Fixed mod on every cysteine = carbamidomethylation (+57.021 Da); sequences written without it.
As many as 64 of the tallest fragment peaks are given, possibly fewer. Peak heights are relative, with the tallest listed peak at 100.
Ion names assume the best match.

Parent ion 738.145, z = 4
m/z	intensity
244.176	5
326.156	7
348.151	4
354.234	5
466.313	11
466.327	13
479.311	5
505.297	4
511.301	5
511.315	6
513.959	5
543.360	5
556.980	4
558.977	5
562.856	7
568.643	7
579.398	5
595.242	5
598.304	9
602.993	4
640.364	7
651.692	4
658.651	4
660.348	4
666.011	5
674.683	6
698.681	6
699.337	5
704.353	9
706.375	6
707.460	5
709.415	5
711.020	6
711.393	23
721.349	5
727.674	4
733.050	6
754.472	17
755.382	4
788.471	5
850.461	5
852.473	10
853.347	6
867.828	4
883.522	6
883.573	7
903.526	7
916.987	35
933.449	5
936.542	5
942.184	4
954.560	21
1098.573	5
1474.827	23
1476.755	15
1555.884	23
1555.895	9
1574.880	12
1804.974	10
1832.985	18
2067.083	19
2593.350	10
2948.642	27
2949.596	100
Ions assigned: 354.234 [b6^2], 466.313 [b4], 479.311 [b8^2], 543.360 [b9^2], 568.643 [b15^3], 579.398 [b5], 666.011 [b17^3], 707.460 [b6], 754.472 [y6], 852.473 [b15^2], 883.522 [y7], 916.987 [b16^2], 936.542 [y8-H2O], 954.560 [y8], 1098.573 [b19^2], 1476.755 [y12], 1574.880 [b14], 1804.974 [a16], 1832.985 [b16], 2067.083 [b18], 2593.350 [b22], 2949.596 [parent]
Proposed peptide: RPLVLQLHKTDDGTEEYAEFLHLPK [high, 99%]
Mods: none
Chemical formula: C134H209N35O40
Intensity explained: 52%
Cleavages seen: 13 of 24

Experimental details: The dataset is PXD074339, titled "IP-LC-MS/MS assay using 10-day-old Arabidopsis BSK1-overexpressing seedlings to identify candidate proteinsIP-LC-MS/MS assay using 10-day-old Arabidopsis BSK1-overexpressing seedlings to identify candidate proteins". The material is from Arabidopsis thaliana. Seedling proteins extracted in sucrose/Tris buffer, anti-GFP magnetic bead immunoprecipitation, DTT reduction, iodoacetamide alkylation, trypsin digestion; Easy-nLC 1200 coupled to timsTOF Pro LC-MS/MS. The protein sample was treated with trypsin for digestion. Fragmentation was carried out by CID, with timsTOF Pro as the instrument.